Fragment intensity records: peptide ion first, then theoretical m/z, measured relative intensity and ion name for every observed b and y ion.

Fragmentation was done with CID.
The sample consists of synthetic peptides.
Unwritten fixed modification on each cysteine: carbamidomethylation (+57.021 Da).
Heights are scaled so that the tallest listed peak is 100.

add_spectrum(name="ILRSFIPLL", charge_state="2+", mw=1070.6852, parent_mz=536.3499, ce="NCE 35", mass=np.array([227.1754, 245.1860, 309.1921, 342.2387, 365.7342, 383.2765, 414.2605, 423.2658, 455.3228, 470.3085, 470.8026, 479.8078, 602.3912, 617.3770, 689.4232, 730.4610, 827.5138, 845.5244, 940.5978, 958.6084]), I=np.array([2, 5, 1, 81, 1, 1, 36, 7, 10, 64, 64, 85, 1, 5, 1, 100, 6, 4, 9, 16]), annotation=["b2", "y2", "b5^2", "y3", "b6^2", "b3", "b7^2", "y7^2", "y4", "b4", "b8^2", "y8^2", "y5", "b5", "y6", "b6", "b7", "y7", "b8", "y8"])

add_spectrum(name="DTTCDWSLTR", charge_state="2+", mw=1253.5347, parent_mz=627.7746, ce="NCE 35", mass=np.array([175.1190, 217.0819, 276.1666, 318.1296, 389.1981, 389.2507, 469.2134, 476.2827, 478.1602, 519.7373, 570.2611, 593.1872, 662.3621, 777.3890, 779.2665, 866.2985, 937.4196, 979.3826, 1038.4673, 1080.4303, 1139.5150]), I=np.array([1, 3, 17, 2, 14, 14, 5, 45, 5, 100, 8, 15, 26, 35, 22, 7, 33, 10, 19, 7, 1]), annotation=["y1", "b2", "y2", "b3", "y6^2", "y3", "y7^2", "y4", "b4", "y8^2", "y9^2", "b5", "y5", "y6", "b6", "b7", "y7", "b8", "y8", "b9", "y9"])

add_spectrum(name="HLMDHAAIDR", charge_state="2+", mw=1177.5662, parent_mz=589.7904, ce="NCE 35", mass=np.array([175.1190, 251.1503, 273.1557, 290.1459, 341.6852, 353.1605, 382.1907, 388.6790, 399.1987, 403.2299, 445.2211, 464.7189, 474.2671, 497.2177, 502.7346, 521.2609, 545.3042, 634.2766, 682.3631, 705.3137, 776.3508, 797.3900, 889.4349, 928.4305, 1004.4619, 1041.5146]), I=np.array([4, 38, 1, 3, 2, 1, 4, 1, 2, 4, 1, 3, 12, 24, 2, 32, 14, 5, 44, 4, 4, 25, 4, 100, 17, 11]), annotation=["y1", "b2", "y5^2", "y2", "y6^2", "b6^2", "b3", "b7^2", "y7^2", "y3", "b8^2", "y8^2", "y4", "b4", "b9^2", "y9^2", "y5", "b5", "y6", "b6", "b7", "y7", "b8", "y8", "b9", "y9"])

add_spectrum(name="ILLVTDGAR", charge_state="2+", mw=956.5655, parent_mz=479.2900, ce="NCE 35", mass=np.array([175.1190, 227.1754, 246.1561, 260.1297, 303.1775, 340.2595, 366.2060, 418.2045, 422.7480, 439.3279, 519.2521, 540.3755, 618.3206, 655.4025, 712.4240, 731.4046, 783.4611, 844.4887]), I=np.array([1, 37, 1, 1, 4, 19, 7, 8, 3, 19, 38, 4, 38, 2, 1, 100, 1, 3]), annotation=["y1", "b2", "y2", "y5^2", "y3", "b3", "y7^2", "y4", "y8^2", "b4", "y5", "b5", "y6", "b6", "b7", "y7", "b8", "y8"])

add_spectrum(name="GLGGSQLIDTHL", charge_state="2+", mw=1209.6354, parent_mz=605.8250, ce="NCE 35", mass=np.array([171.1128, 228.1343, 269.1608, 285.1557, 356.2054, 370.2085, 372.1878, 420.2347, 463.7507, 485.2354, 492.2614, 500.2463, 520.7722, 540.2776, 577.3142, 598.3195, 613.3304, 711.4036, 726.4145, 839.4622, 841.4414, 926.4942, 942.4891, 983.5156, 1040.5371, 1079.5480]), I=np.array([1, 1, 10, 1, 4, 10, 3, 1, 4, 100, 4, 24, 16, 42, 9, 24, 3, 14, 24, 5, 9, 3, 1, 3, 12, 1]), annotation=["b2", "b3", "y2", "b4", "y6^2", "y3", "b5", "y7^2", "y8^2", "y4", "y9^2", "b6", "y10^2", "b11^2", "y11^2", "y5", "b7", "y6", "b8", "y7", "b9", "y8", "b10", "y9", "y10", "b11"])

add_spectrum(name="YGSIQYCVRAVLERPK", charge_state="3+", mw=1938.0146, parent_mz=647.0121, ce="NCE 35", mass=np.array([221.0921, 244.1656, 265.1583, 308.1241, 321.7003, 371.2345, 400.2667, 406.7531, 421.2082, 484.8036, 529.3093, 534.3378, 549.2667, 564.2687, 599.7873, 614.3531, 642.3933, 649.3215, 695.8848, 705.8635, 712.3301, 741.4617, 759.9141, 770.3848, 812.4988, 816.4561, 848.4354, 859.9722, 872.3607, 888.4829, 896.9618, 968.6000, 971.4291, 1067.6683, 1127.5303, 1198.5674, 1227.6991, 1297.6357, 1410.7198]), I=np.array([5, 2, 1, 6, 1, 1, 3, 1, 3, 9, 4, 7, 5, 6, 6, 29, 7, 1, 68, 3, 5, 5, 100, 4, 5, 31, 5, 41, 2, 31, 3, 1, 2, 1, 1, 1, 1, 1, 1]), annotation=["b2", "y2", "y4^2", "b3", "y5^2", "y6^2", "y3", "y7^2", "b4", "y8^2", "y4", "y9^2", "b5", "b9^2", "b10^2", "y10^2", "y5", "b11^2", "y11^2", "b12^2", "b6", "y6", "y12^2", "b13^2", "y7", "y13^2", "b14^2", "y14^2", "b7", "y15^2", "b15^2", "y8", "b8", "y9", "b9", "b10", "y10", "b11", "b12"])

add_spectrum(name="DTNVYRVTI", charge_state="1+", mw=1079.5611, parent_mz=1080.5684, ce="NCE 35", mass=np.array([331.1248, 332.2180, 430.1932, 488.3191, 593.2566, 651.3824, 749.3577, 750.4509, 848.4261, 864.4938, 949.4738, 965.5414]), I=np.array([1, 1, 3, 1, 1, 2, 10, 2, 3, 2, 4, 100]), annotation=["b3", "y3", "b4", "y4", "b5", "y5", "b6", "y6", "b7", "y7", "b8", "y8"])

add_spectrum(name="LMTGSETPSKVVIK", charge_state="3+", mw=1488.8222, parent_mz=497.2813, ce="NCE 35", mass=np.array([147.1128, 180.1363, 245.1318, 260.1969, 293.7180, 337.2340, 346.1795, 359.2653, 385.7604, 403.2010, 436.2842, 458.3337, 500.8055, 516.7551, 544.3215, 566.2894, 572.8323, 586.4286, 619.2756, 623.3561, 672.3656, 673.4607, 688.8763, 720.3232, 770.5134, 871.5612, 1000.6037, 1131.5714, 1230.6399]), I=np.array([1, 1, 14, 1, 1, 1, 3, 1, 3, 1, 16, 1, 1, 1, 2, 1, 16, 1, 1, 100, 1, 1, 16, 1, 1, 1, 1, 1, 1]), annotation=["y1", "y3^2", "b2", "y2", "y5^2", "y6^2", "b3", "y3", "y7^2", "b4", "y8^2", "y4", "y9^2", "b10^2", "y10^2", "b11^2", "y11^2", "y5", "b6", "y12^2", "b13^2", "y6", "y13^2", "b7", "y7", "y8", "y9", "b11", "b12"])

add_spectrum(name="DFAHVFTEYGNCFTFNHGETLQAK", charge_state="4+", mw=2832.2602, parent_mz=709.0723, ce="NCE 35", mass=np.array([218.1499, 236.1030, 263.1026, 295.1592, 333.1736, 334.1397, 345.1951, 346.2085, 359.1714, 382.1964, 409.6952, 442.2352, 459.2926, 471.1987, 474.2165, 499.2567, 518.2453, 555.7482, 556.2596, 560.3402, 570.2671, 572.7909, 575.2667, 584.2589, 623.3148, 629.6212, 641.2804, 672.6354, 689.3828, 696.8489, 717.3355, 721.2957, 746.4043, 755.3408, 758.6497, 776.8643, 788.3635, 792.3323, 794.8299, 818.3832, 833.8857, 834.0499, 845.3538, 857.7289, 862.3965, 883.4632, 896.3922, 906.7517, 918.8879, 943.9282, 947.4258, 997.5061, 1008.4495, 1044.4388, 1072.9496, 1110.4891, 1132.5074, 1137.4709, 1144.5746, 1167.5105, 1187.9948, 1244.5367, 1245.6222, 1250.5712, 1281.5535, 1441.5841, 1689.7002]), I=np.array([1, 1, 2, 1, 1, 1, 2, 2, 2, 2, 5, 2, 6, 4, 11, 5, 11, 19, 30, 7, 10, 19, 28, 26, 52, 81, 17, 11, 9, 91, 7, 13, 3, 3, 4, 48, 1, 2, 8, 11, 53, 53, 8, 12, 100, 2, 2, 4, 7, 59, 49, 2, 7, 2, 1, 13, 1, 4, 1, 7, 1, 1, 1, 2, 1, 1, 1]), annotation=["y2", "b4^2", "b2", "y8^3", "y9^3", "b3", "y6^2", "y3", "b6^2", "y10^3", "b7^2", "y8^2", "y4", "b4", "b8^2", "y9^2", "y13^3", "b9^2", "y14^3", "y5", "b5", "y10^2", "y15^3", "b10^2", "y11^2", "y16^3", "b11^2", "y17^3", "y6", "y12^2", "b6", "b12^2", "y7", "y19^3", "b19^3", "y13^2", "y20^3", "b20^3", "b13^2", "b7", "y14^2", "y21^3", "b14^2", "y22^3", "y15^2", "y8", "b23^3", "y23^3", "b15^2", "y16^2", "b8", "y9", "y17^2", "b17^2", "b18^2", "b9", "y19^2", "b19^2", "y10", "b10", "b20^2", "b21^2", "y11", "y21^2", "b11", "b12", "b14"])